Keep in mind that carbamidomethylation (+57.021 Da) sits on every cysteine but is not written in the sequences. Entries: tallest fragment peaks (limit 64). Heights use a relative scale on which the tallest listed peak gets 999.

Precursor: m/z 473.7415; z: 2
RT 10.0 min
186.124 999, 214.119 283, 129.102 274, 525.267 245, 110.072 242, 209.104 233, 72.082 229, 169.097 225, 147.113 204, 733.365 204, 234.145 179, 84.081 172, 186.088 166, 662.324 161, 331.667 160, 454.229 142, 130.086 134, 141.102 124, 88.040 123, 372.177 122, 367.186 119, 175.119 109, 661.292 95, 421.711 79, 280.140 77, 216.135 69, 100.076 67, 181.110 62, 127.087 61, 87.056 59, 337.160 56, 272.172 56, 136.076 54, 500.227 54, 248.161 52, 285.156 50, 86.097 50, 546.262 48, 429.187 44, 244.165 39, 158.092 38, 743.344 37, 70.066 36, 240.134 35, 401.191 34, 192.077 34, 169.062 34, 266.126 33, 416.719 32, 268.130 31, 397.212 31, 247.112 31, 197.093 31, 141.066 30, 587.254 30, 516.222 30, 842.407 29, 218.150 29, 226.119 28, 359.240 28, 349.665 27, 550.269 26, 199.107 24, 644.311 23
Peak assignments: 186.124 a2, 214.119 b2, 129.102 y1-H2O, 525.267 y5, 110.072 Imm-H, 209.104 int AH, 72.082 Imm-V, 147.113 y1, 733.365 y7, 234.145 y2, 84.081 Imm-K-NH3, 662.324 y6, 331.667 y6^2, 454.229 y4, 130.086 y1-NH3, 367.186 y7^2, 280.140 int AHA, 216.135 y2-H2O, 181.110 int AH-CO, 87.056 a1, 337.160 int AHAG, 136.076 Imm-Y, 285.156 b3, 429.187 int HAGY, 266.126 int HAG, 416.719 y8^2, 268.130 b3-NH3, 397.212 y3, 197.093 b2-NH3, 550.269 b6, 644.311 y6-H2O
Candidate sequences:
  NVAHAGYSK (99%)
Explained intensity: 70%
Order taken from the database: none

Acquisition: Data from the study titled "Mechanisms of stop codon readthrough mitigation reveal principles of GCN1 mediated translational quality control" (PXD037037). Species listed for the study: Caenorhabditis elegans and Homo sapiens. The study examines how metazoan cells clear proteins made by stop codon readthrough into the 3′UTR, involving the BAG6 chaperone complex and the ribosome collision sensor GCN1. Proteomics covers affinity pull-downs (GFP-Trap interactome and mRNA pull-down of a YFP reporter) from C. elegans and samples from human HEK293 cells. Peptides were produced with trypsin as the protease. MS2 spectra: HCD, acquired on Q Exactive HF.